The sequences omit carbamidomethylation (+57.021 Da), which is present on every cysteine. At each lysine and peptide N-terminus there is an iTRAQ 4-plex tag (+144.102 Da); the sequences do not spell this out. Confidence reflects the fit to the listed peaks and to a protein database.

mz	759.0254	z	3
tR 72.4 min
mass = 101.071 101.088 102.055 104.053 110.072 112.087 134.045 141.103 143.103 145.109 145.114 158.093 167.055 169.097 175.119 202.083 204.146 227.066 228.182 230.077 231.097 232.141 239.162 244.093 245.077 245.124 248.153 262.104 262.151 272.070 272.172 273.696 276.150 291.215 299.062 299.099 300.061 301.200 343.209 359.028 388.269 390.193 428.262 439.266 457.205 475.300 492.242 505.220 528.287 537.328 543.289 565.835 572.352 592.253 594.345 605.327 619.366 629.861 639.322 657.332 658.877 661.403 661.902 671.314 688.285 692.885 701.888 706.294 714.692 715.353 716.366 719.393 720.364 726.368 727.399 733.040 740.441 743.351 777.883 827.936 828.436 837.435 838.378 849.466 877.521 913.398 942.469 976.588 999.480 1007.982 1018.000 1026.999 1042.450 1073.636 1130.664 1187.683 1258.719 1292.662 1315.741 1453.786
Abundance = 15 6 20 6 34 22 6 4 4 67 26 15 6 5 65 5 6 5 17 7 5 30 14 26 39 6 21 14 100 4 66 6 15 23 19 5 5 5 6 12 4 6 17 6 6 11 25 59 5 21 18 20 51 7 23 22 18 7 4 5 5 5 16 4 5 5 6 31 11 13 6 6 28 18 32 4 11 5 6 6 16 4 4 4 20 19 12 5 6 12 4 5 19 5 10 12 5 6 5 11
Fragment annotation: y2 at 262.151 | cleaved tag at 145.109 | y1 at 175.119 | b3 at 505.220 | b5 at 706.294 | y4 at 492.242 | y10^2 at 594.345 | y5 at 605.327 | imm R-17 at 112.087 | a1 at 248.153 | y8^2 at 537.328 | y9^2 at 565.835 | y6 at 877.521 | imm E at 102.055 | b18-17^2 at 1042.450 | parent-98^3 at 726.368 | y1-17 at 158.093 | b1 at 276.150 | y10 at 1187.683 | y9 at 1130.664 | y11^2 at 629.861 | b4 at 592.253 | y2-17 at 245.124 | y6^2 at 439.266 | b2 at 390.193 | imm M at 104.053 | y13-98^2 at 692.885 | y8 at 1073.636 | y7 at 976.588 | y12 at 1315.741 | y11 at 1258.719 | b5-18 at 688.285
Leading candidate: MNDSNSS(ph)GAGGPVKITESR
How sure: tentative
Alternatives: MNDSNS(ph)SGAGGPVKITESR, tentative
These differ only in where the modification sits.
Species: Mus musculus

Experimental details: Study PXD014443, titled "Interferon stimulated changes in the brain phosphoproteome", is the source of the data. The material is from Mus musculus. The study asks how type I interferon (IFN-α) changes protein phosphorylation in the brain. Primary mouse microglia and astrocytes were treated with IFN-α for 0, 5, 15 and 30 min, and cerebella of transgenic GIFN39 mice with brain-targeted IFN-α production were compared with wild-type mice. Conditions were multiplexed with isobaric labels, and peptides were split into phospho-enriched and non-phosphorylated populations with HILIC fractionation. Experimental condition: material: primary astrocytes; extract: singly phosphorylated peptides; fraction: 2. For digestion, trypsin was used. What were the spectra measured on? Q Exactive.